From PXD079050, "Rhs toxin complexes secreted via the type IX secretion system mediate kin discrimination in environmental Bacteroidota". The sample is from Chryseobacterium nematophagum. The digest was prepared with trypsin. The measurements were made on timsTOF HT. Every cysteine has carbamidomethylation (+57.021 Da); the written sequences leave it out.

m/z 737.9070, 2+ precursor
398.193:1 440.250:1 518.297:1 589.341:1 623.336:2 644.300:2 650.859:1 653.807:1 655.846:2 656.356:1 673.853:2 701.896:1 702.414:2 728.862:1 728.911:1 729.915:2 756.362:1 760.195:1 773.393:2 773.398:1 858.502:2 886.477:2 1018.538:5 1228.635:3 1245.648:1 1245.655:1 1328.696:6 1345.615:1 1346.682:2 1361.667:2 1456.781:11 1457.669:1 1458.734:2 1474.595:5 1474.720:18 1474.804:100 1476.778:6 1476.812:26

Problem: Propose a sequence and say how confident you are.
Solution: KTQVCGVLANKEK
Assignment confidence: near certain, 99%
Not ruled out: none found

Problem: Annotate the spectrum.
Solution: 440.25 = b4-17 | 518.30 = y4 | 589.34 = y5 | 623.34 = y11(2+) | 655.85 = b12-18(2+) | 673.85 = y12(2+) | 702.41 = y6 | 728.91 = parent-18(2+) | 756.36 = b7-17 | 773.40 = b7 | 858.50 = y8 | 886.48 = b8 | 1018.54 = y9 | 1228.64 = y11-17 | 1245.66 = y11 | 1328.70 = b12 | 1474.80 = parent

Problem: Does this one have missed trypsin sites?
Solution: Yes; the enzyme missed 2, after K1 and K11.

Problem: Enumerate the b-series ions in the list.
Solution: b7, b8 and b12.